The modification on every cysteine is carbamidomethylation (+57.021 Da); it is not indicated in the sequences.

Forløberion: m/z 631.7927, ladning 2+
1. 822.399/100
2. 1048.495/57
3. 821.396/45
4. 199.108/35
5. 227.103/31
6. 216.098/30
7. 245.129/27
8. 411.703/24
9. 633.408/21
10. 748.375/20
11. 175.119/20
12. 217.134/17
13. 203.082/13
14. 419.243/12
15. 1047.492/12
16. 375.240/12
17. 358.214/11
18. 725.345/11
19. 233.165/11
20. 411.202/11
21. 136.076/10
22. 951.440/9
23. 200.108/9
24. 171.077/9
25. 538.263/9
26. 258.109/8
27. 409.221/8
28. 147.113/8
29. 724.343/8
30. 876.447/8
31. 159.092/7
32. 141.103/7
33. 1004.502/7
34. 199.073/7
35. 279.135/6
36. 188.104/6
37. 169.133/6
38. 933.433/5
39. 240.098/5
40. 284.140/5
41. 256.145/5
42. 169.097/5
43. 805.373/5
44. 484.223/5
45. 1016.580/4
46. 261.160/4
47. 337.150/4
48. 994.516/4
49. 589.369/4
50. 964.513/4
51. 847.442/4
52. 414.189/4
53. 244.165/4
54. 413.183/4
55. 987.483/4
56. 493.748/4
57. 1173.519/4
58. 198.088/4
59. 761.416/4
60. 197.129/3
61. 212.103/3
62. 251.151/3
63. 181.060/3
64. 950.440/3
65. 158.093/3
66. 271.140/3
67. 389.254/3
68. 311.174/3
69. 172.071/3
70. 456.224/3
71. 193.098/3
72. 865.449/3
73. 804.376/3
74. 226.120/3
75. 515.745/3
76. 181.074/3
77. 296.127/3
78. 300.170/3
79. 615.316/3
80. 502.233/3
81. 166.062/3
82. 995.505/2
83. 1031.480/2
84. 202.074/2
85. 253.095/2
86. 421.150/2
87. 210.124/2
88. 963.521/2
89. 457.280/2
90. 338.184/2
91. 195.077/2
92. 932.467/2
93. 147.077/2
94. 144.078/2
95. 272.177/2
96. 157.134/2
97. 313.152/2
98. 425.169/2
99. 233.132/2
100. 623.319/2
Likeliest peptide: TNPEPWEAYR 99%
Modified residues: none | Formula: C57H79N15O18 | Theoretical neutral mass: 1261.5728 Da | Mass error: -1.5 ppm | Intensity explained: 24% | Cleavages seen: 8 of 9 | Neutral mass: 1261.571 Da
Peak annotations:
immonium Y 136.076
y1-NH3 158.093
immonium W 159.092
y1 175.119
a2 188.104
b2-H2O 198.088
b2-NH3 199.073
b2 216.098
b3-NH3 296.127
b3 313.152
y2 338.184
y3 409.221
y6(2+) 411.202
EPW internal 413.183
b4-NH3 425.169
PWEA internal 484.223
y4 538.263
y5 724.343
y6-NH3 804.376
y6 821.396
y7 950.440
y8 1047.492

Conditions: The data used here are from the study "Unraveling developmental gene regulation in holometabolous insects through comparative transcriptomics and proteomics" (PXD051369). This one is from Bombyx mori. The sample: material: whole animal; time: egg, freshly laid (white); stage: egg. Enzyme: trypsin. Instrument: Orbitrap Exploris 480; fragmentation: HCD.